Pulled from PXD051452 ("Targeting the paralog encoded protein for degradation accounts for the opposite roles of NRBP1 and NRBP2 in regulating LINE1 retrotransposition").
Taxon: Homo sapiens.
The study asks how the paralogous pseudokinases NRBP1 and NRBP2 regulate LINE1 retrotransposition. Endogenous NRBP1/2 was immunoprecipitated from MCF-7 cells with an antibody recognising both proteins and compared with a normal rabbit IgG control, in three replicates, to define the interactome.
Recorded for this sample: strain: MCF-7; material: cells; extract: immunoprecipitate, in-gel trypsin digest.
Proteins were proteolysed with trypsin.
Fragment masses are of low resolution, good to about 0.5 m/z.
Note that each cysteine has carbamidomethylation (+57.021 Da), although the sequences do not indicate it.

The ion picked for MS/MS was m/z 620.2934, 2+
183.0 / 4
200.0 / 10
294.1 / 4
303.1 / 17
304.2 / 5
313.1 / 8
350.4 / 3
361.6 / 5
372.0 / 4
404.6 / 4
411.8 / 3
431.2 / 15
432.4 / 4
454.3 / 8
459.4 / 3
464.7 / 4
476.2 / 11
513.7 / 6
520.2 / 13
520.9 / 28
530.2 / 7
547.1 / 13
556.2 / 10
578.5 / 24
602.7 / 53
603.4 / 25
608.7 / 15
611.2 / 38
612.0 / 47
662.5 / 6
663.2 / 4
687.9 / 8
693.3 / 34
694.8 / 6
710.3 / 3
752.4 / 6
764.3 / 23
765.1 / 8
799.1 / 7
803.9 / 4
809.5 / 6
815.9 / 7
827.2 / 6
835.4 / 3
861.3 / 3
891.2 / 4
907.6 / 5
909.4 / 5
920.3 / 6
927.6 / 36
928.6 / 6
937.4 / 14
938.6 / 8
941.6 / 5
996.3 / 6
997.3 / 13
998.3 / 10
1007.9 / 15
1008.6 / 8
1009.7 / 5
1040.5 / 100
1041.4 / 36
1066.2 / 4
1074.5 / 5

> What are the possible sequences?
AQLM(+31.99)ADFQAGR 90%

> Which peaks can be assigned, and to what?
1040.5 y9 | 611.2 precursor-H2O++ | 1041.4 y9 isotope | 693.3 y6 | 520.9 y9++ | 764.3 y7 | 303.1 y3 | 431.2 y4 | 937.4 b8 | 547.1 b5 | 476.2 b4 | 200.0 b2 | 313.1 b3 | 765.1 y7 isotope | 530.2 b5-NH3 | 920.3 b8-NH3 | 183.0 b2-NH3 | 432.4 y4 isotope

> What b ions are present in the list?
b2, b3, b4, b5 and b8.

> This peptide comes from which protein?
Plectin (PLEC, Q15149), residues 3739 to 3749.

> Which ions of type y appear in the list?
y3, y4, y6, y7 and y9.

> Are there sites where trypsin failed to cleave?
Zero missed sites.